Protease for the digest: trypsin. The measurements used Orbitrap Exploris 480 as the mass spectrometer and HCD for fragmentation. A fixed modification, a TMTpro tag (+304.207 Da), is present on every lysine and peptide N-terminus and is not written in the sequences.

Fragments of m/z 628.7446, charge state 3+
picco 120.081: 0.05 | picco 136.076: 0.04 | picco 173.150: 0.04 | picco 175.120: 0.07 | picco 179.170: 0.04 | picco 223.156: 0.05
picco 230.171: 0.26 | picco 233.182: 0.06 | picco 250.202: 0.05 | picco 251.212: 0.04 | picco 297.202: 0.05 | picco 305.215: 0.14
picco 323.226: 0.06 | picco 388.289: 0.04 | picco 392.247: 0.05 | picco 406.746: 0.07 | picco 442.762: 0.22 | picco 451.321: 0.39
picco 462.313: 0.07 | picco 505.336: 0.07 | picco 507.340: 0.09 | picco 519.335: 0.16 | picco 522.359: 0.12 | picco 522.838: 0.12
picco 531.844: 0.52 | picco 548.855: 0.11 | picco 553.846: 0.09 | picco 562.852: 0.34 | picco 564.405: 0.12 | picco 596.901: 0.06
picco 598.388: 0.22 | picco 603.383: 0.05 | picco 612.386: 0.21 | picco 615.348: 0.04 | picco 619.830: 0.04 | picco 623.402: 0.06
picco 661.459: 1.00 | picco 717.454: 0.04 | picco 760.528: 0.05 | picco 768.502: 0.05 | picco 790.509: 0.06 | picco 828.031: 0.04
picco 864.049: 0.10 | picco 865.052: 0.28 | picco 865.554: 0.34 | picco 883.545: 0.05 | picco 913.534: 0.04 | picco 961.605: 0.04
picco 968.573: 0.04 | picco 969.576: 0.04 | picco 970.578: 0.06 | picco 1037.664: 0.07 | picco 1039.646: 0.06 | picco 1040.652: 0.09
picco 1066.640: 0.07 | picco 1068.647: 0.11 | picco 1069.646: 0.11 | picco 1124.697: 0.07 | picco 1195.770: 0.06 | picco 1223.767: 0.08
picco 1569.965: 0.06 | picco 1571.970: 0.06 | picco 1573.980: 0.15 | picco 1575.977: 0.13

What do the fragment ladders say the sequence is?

The precursor, m/z 628.7446 with charge state 3+, has neutral mass 1883.212 Da.

y series (read from the C-terminus; start 19.018, water plus a proton):
y1 451.321: +432.303 = K(+304.21)
y2 564.405: +113.084 = L/I
y3 661.459: +97.054 = P
y4 760.528: +99.069 = V
y6 961.605: +201.077 = tentatively N + S, order unknown
Going from the last y ion to the whole peptide (MH+): 922.61 = an unresolved gap

In the b series, reading runs from the N-terminus and begins at a proton (1.007):
b1 392.247: +391.240 = S with the terminal +304.21
b(n) 1037.664: +645.417 = an unresolved gap
b(n) 1124.697: +87.033 = S
b(n) 1223.767: +99.070 = V
End of the b ladder to MH+ - H2O: 642.44 = an unresolved gap

Between the cleavages of b 392.247 and y 961.605, by the precursor mass: 531.37 = tentatively K(+304.21) + V, order unknown
Between the cleavages of b 1037.664 and y 961.605, by the precursor mass: 114.04 = N

Together the steps give S{531.37}NSVPLK, with each open stretch written as its mass. Any L could be I.

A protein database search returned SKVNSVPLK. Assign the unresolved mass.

K(tmtpro)V weighs 531.371, for the gap of 531.37.
The peptide's calculated mass is 1883.203 Da.

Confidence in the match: 0.99
Identified fragments: 661.459 = y3, 451.321 = y1, 562.852 = b5^2, 612.386 = b6^2, 519.335 = b4^2, 305.215 = intact tag, 564.405 = y2, 553.846 = b5-H2O^2, 1223.767 = b6, 1124.697 = b5, 462.313 = b3^2, 1037.664 = b4, 1195.770 = a6, 760.528 = y4, 603.383 = b6-H2O^2, 392.247 = b1, 961.605 = y6, 717.454 = b8^2